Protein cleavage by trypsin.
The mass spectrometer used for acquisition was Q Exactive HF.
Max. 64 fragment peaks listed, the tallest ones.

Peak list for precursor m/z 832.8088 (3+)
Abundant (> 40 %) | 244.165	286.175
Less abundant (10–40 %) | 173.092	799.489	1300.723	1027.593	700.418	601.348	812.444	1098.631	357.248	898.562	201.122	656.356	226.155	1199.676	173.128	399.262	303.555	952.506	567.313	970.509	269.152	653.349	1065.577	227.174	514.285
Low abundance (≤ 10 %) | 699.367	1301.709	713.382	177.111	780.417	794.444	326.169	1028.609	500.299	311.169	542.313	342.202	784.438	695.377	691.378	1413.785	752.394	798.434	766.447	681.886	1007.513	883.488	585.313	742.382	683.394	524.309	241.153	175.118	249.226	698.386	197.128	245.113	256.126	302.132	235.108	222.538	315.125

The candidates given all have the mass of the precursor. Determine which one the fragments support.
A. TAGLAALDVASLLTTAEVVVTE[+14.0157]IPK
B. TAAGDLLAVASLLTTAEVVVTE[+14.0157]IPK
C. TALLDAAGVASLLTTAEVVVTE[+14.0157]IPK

The answer is C, TALLDAAGVASLLTTAEVVVTE[+14.0157]IPK. Compare the matched b and y ions: 16 for A, 16 for B and 21 for C.

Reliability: fairly confident, 90%
Ions assigned: 173.092 -> b2, 173.128 -> internal SL-CO, 201.122 -> internal SL, 226.155 -> y2-H2O, 227.174 -> internal LL, 244.165 -> y2, 245.113 -> internal TE[+14.0157], 286.175 -> b3, 302.132 -> internal TAE, 315.125 -> internal DAAG, 342.202 -> y6-NH3 2+, 357.248 -> y3, 399.262 -> b4, 500.299 -> y4, 514.285 -> b5, 567.313 -> b6-H2O, 585.313 -> b6, 601.348 -> y5, 656.356 -> b7, 683.394 -> y6-NH3, 695.377 -> b8-H2O, 700.418 -> y6, 713.382 -> b8, 794.444 -> b9-H2O, 799.489 -> y7, 812.444 -> b9, 883.488 -> b10, 898.562 -> y8, 952.506 -> b11-H2O, 970.509 -> b11, 1027.593 -> y9, 1065.577 -> b12-H2O, 1098.631 -> y10, 1199.676 -> y11, 1300.723 -> y12, 1413.785 -> y13